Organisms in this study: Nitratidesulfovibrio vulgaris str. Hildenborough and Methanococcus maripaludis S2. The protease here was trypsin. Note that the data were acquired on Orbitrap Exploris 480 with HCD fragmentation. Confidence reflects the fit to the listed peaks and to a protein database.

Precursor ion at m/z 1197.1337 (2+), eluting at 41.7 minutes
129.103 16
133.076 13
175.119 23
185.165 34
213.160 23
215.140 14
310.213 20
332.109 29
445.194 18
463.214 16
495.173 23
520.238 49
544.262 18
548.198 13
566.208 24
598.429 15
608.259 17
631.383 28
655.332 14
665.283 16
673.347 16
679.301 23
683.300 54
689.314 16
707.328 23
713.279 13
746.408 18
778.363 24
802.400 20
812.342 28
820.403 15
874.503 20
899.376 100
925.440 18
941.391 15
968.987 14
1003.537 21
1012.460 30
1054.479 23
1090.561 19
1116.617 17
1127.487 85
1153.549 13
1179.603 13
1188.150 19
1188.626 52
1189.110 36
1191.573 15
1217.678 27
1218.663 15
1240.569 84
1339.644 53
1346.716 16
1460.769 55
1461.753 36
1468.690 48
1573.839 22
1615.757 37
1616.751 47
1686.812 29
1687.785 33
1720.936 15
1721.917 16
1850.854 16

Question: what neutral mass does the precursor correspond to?
The m/z less the proton mass (1.00728), all multiplied by 2, is 2392.253 Da.

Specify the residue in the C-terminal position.
Arginine, symbol R.

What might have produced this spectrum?
LTIESEFINETLEKDTEIIR [0.99]

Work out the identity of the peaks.
175.119 y(1), 631.383 y(5), 746.408 y(6), 874.503 y(7), 1003.537 y(8), 1116.617 y(9), 1217.678 y(10), 1346.716 y(11), 1460.769 y(12), 1573.839 y(13), 1720.936 y(14), 968.987 y(16)++, 215.140 b(2), 673.347 b(6), 820.403 b(7), 310.213 b(3)-H2O, 655.332 b(6)-H2O, 802.400 b(7)-H2O, 1188.626 precursor-NH3++
Apparently also in the isolation window: LVSDEYAFEVIDISEYGNSDK (2+), giving 213.160 b(2), 463.214 y(4), 520.238 y(5), 544.262 b(5), 683.300 y(6), 707.328 b(6), 778.363 b(7), 812.342 y(7), 899.376 y(8), 1012.460 y(9), 1054.479 b(9), 1127.487 y(10), 1153.549 b(10), 1240.569 y(11), 1339.644 y(12), 1468.690 y(13), 1615.757 y(14)